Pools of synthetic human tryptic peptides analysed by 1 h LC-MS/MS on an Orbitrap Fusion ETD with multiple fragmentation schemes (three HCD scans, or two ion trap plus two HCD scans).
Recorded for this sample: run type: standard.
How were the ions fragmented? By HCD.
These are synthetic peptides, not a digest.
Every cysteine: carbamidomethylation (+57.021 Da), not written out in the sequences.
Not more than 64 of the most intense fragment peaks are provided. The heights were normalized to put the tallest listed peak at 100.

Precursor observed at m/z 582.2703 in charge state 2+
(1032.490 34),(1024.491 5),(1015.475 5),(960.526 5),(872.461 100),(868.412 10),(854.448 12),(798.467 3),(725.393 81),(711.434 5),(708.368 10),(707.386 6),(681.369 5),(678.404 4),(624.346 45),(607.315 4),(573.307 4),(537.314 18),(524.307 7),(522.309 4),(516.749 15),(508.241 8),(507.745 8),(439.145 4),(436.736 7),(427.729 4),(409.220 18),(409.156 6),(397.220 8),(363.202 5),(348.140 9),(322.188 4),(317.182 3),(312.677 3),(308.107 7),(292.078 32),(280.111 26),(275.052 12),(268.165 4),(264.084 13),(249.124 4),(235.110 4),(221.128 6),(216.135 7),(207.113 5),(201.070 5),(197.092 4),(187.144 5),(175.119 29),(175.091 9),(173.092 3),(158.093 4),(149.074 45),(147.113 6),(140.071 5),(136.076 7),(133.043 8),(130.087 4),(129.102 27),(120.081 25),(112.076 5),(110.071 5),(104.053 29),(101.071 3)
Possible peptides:
  MCFTSKSFR | firm
Calculated mass: 1162.5263 Da
Explained intensity: 72%
Backbone bonds with an ion: 8 of 8
Observed mass: 1162.526 Da
Residues whose order the peaks leave open: none
Ions assigned: {"872.461": "y7", "725.393": "y6", "624.346": "y5", "1032.490": "y8", "292.078": "b2", "175.119": "y1", "104.053": "M immonium", "280.111": "internal CF-CO", "120.081": "F immonium", "409.220": "y3", "537.314": "y4", "516.749": "y8 2+", "264.084": "a2", "854.448": "y7-H2O", "708.368": "y6-NH3", "508.241": "y8-NH3 2+", "133.043": "C(cam) immonium", "507.745": "y8-H2O 2+", "216.135": "internal SK", "436.736": "y7 2+", "308.107": "internal CF", "409.156": "internal CFT", "707.386": "y6-H2O", "221.128": "internal FT-CO", "363.202": "y6 2+", "1015.475": "y8-NH3", "427.729": "y7-H2O 2+", "322.188": "y2", "158.093": "y1-NH3", "607.315": "y5-NH3", "439.145": "b3", "249.124": "internal FT", "317.182": "internal TSK", "312.677": "y5 2+"}